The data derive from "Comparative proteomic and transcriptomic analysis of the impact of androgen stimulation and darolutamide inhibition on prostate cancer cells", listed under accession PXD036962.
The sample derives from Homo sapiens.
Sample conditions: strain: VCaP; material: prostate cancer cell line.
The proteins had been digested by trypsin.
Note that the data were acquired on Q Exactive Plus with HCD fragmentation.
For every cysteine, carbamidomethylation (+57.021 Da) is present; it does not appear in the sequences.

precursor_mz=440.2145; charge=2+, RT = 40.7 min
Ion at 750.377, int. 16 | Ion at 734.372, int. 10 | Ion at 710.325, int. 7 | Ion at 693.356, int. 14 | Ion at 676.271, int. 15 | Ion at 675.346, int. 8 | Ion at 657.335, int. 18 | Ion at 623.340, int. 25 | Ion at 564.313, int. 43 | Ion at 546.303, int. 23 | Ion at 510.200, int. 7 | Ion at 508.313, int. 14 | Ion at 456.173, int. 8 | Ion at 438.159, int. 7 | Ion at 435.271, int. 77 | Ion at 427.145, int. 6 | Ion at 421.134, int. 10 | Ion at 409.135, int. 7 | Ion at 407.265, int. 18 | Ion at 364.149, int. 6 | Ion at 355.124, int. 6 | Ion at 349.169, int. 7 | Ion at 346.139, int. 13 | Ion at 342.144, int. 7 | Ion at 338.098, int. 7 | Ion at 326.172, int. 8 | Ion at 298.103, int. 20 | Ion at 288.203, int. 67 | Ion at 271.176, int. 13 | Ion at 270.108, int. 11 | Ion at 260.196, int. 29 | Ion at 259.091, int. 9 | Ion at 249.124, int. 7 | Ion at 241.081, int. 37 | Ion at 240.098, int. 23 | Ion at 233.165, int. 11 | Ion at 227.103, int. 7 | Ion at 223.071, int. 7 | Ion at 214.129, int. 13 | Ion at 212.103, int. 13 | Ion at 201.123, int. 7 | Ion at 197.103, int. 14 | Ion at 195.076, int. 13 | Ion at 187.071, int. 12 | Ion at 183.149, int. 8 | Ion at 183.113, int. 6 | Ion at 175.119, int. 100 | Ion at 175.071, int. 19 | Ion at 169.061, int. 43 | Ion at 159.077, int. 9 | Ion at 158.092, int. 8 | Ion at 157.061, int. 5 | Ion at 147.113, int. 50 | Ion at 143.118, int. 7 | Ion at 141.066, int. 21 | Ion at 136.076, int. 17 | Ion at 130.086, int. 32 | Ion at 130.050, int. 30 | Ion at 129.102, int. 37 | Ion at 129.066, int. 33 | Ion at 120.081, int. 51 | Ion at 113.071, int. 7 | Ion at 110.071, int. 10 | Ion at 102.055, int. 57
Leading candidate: EGEEFIR
Est. probability: 99%
PTMs: none | Calculated monoisotopic mass: 878.4134 Da | Share of listed intensity explained: 49% | Bond coverage: 6 of 6 | Source protein: Nuclear exosome regulator NRDE2 (NRDE2, Q9H7Z3) | Species: Homo sapiens | Observed mass: 878.414 Da | Order taken from the database: none
Explained peaks:
Ion at 750.377, int. 16 y6 | Ion at 734.372, int. 10 unassigned | Ion at 710.325, int. 7 unassigned | Ion at 693.356, int. 14 y5 | Ion at 676.271, int. 15 unassigned | Ion at 675.346, int. 8 y5-18 | Ion at 657.335, int. 18 unassigned | Ion at 623.340, int. 25 unassigned | Ion at 564.313, int. 43 y4 | Ion at 546.303, int. 23 y4-18 | Ion at 510.200, int. 7 unassigned | Ion at 508.313, int. 14 unassigned | Ion at 456.173, int. 8 unassigned | Ion at 438.159, int. 7 unassigned | Ion at 435.271, int. 77 y3 | Ion at 427.145, int. 6 b4-18 | Ion at 421.134, int. 10 unassigned | Ion at 409.135, int. 7 unassigned | Ion at 407.265, int. 18 unassigned | Ion at 364.149, int. 6 unassigned | Ion at 355.124, int. 6 unassigned | Ion at 349.169, int. 7 unassigned | Ion at 346.139, int. 13 unassigned | Ion at 342.144, int. 7 unassigned | Ion at 338.098, int. 7 unassigned | Ion at 326.172, int. 8 unassigned | Ion at 298.103, int. 20 b3-18 | Ion at 288.203, int. 67 y2 | Ion at 271.176, int. 13 y2-17 | Ion at 270.108, int. 11 unassigned | Ion at 260.196, int. 29 unassigned | Ion at 259.091, int. 9 internal EE | Ion at 249.124, int. 7 unassigned | Ion at 241.081, int. 37 internal EE-18 | Ion at 240.098, int. 23 unassigned | Ion at 233.165, int. 11 unassigned | Ion at 227.103, int. 7 unassigned | Ion at 223.071, int. 7 unassigned | Ion at 214.129, int. 13 unassigned | Ion at 212.103, int. 13 unassigned | Ion at 201.123, int. 7 unassigned | Ion at 197.103, int. 14 unassigned | Ion at 195.076, int. 13 unassigned | Ion at 187.071, int. 12 b2 | Ion at 183.149, int. 8 unassigned | Ion at 183.113, int. 6 unassigned | Ion at 175.119, int. 100 y1 | Ion at 175.071, int. 19 unassigned | Ion at 169.061, int. 43 b2-18 | Ion at 159.077, int. 9 a2 | Ion at 158.092, int. 8 y1-17 | Ion at 157.061, int. 5 unassigned | Ion at 147.113, int. 50 unassigned | Ion at 143.118, int. 7 unassigned | Ion at 141.066, int. 21 unassigned | Ion at 136.076, int. 17 unassigned | Ion at 130.086, int. 32 unassigned | Ion at 130.050, int. 30 unassigned | Ion at 129.102, int. 37 unassigned | Ion at 129.066, int. 33 unassigned | Ion at 120.081, int. 51 imm. F | Ion at 113.071, int. 7 unassigned | Ion at 110.071, int. 10 unassigned | Ion at 102.055, int. 57 a1